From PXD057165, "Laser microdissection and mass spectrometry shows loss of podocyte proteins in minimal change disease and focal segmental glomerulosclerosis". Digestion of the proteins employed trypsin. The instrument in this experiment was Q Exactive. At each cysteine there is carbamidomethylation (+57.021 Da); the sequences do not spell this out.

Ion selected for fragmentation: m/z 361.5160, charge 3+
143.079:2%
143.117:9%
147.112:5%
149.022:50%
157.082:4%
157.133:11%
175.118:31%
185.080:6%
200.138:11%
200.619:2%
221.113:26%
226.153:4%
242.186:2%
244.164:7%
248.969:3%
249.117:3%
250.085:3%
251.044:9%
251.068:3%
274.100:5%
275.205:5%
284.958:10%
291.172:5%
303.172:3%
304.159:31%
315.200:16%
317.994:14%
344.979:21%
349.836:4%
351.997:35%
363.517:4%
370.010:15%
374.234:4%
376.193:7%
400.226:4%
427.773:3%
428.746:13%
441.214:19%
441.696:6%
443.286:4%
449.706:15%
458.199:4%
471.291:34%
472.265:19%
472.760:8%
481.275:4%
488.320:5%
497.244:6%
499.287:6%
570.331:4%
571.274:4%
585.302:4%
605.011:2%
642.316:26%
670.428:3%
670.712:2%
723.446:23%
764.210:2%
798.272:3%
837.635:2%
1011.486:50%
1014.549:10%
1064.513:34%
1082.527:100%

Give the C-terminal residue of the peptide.
It is arginine (R).

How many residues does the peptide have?
Number of residues: 9.

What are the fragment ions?
y(1) +R	175.118
y(2) +E	304.159
y(3) +H	441.214
y(3)++	221.113
y(7)++	449.706
y(8) +L	1011.486
b(6)	642.316
y(8)-H2O++	497.244
a(2)	157.133
precursor	1082.527
REGD internal	458.199

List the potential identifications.
#1 ALREGDHER	confident